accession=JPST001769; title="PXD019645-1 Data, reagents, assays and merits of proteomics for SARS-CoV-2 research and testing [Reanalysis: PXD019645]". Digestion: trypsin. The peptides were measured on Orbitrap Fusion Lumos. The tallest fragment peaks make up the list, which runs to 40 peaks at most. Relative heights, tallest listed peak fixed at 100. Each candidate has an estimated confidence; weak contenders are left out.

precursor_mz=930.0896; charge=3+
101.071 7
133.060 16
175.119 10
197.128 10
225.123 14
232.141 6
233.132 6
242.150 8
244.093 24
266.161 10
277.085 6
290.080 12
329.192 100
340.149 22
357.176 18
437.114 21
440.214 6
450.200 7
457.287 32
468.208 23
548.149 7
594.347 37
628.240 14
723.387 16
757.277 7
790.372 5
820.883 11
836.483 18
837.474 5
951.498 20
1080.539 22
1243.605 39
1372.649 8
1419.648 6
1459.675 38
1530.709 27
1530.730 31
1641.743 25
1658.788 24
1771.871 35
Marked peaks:
| m/z | ion |
|---|---|
| 175.119 | y1 |
| 232.141 | y2 |
| 329.192 | y3 |
| 457.287 | y4 |
| 594.347 | y5 |
| 723.387 | y6 |
| 836.483 | y7 |
| 951.498 | y8 |
| 1080.539 | y9 |
| 1243.605 | y10 |
| 1372.649 | y11 |
| 1459.675 | y12 |
| 1530.709 | y13 |
| 1658.788 | y14 |
| 1771.871 | y15 |
| 225.123 | b2 |
| 340.149 | b3 |
| 468.208 | b4 |
| 628.240 | b5 |
| 757.277 | b6 |
| 1641.743 | y14-NH3 |
| 820.883 | y14-H2O++ |
| 450.200 | b4-H2O |
| 197.128 | a2 |
| 440.214 | a4 |
| 242.150 | LQ internal |
| 244.093 | DQ internal |
| 266.161 | HK internal |
| 277.085 | EM(ox) internal |
| 290.080 | C(cam)E internal |
| 357.176 | LDQ internal |
| 437.114 | C(cam)EM(ox) internal |
| 101.071 | imm(Q) |
Peptide call: (pyro)-QLDQC(cam)EM(ox)ILQASEYEDLEHKPGR (99%)
Calculated monoisotopic mass: 2787.2480 Da; Error: -0.4 ppm; Backbone bonds with an ion: 20 of 22; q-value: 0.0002; Observed mass: 2787.247 Da; Order taken from the database: Q1-L2, M7-I8